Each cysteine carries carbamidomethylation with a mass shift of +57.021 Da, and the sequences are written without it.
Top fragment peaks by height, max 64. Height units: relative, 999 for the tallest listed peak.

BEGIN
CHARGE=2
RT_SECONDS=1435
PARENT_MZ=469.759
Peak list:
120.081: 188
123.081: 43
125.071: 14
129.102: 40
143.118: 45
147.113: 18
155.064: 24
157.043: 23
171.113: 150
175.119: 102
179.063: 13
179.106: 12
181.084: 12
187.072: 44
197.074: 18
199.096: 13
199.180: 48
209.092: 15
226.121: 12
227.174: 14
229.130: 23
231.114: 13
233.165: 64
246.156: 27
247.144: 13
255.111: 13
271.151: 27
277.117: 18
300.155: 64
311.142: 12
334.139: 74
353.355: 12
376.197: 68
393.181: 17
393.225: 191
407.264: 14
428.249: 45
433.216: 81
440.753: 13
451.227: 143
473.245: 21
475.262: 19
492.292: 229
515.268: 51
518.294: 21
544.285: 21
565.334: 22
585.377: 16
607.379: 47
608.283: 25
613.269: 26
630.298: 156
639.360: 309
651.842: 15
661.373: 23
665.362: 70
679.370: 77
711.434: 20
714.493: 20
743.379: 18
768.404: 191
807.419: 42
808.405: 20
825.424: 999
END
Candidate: IGQ[Deamidated]FVFAR
Probability: 0.99
Modified residues: deamidation on Q3; Molecular formula: C45H67N11O11; Share of listed intensity explained: 65%; Observed mass: 937.503 Da
Labelled peaks: 120.081 [imm. F]; 143.118 [a2]; 171.113 [b2]; 175.119 [y1]; 187.072 [int(GQ[Deamidated])]; 229.130 [y2-NH3]; 246.156 [y2]; 247.144 [int(FV)]; 277.117 [int(Q[Deamidated]F)]; 300.155 [b3]; 334.139 [int(GQ[Deamidated]F)]; 376.197 [y3-NH3]; 393.225 [y3]; 475.262 [y4-NH3]; 492.292 [y4]; 639.360 [y5]; 768.404 [y6]; 808.405 [y7-NH3]; 825.424 [y7]

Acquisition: Sample organism: Homo sapiens. Recorded for this sample: run type: fraction series; strain: HEK293; material: cells; fraction: 20. Proteins were digested with trypsin. Fragmented by HCD.